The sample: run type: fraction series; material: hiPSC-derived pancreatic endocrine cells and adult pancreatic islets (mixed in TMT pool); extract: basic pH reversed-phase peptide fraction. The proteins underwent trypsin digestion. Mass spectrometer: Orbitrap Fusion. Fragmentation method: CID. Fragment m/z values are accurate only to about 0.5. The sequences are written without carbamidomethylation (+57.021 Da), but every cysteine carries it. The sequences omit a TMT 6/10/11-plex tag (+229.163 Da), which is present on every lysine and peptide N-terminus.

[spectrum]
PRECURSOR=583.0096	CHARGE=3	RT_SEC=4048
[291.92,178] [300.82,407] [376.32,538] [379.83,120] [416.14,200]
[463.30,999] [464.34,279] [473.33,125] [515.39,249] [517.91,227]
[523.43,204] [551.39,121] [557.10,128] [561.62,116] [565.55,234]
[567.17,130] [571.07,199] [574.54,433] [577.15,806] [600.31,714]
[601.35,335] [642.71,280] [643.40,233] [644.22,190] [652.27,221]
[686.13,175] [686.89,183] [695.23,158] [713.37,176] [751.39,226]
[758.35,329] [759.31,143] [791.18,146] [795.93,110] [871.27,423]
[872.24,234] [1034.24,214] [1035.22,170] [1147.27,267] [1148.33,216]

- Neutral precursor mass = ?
  By the relation M = (m/z − 1.00728) × 3, M is 1746.007 Da.

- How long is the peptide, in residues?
  The peptide has 12 residues.

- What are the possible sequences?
  ELGTAGLYLHSK
How sure: 99%

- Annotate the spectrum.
  376.32 [y1], 463.30 [y2], 600.31 [y3], 300.82 [y3^2], 713.37 [y4], 758.35 [b6], 379.83 [b6^2], 871.27 [b7], 517.91 [b8^2], 574.54 [b9^2], 642.71 [b10^2], 565.55 [b9-H2O^2], 686.13 [b11^2 or y11-H2O^2], 695.23 [y11^2 or y4-H2O], 577.15 [parent-H2O^3], 464.34 [y2+i], 601.35 [y3+i], 759.31 [b6+i], 872.24 [b7+i]

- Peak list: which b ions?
  b6, b7, b8, b9 and b10.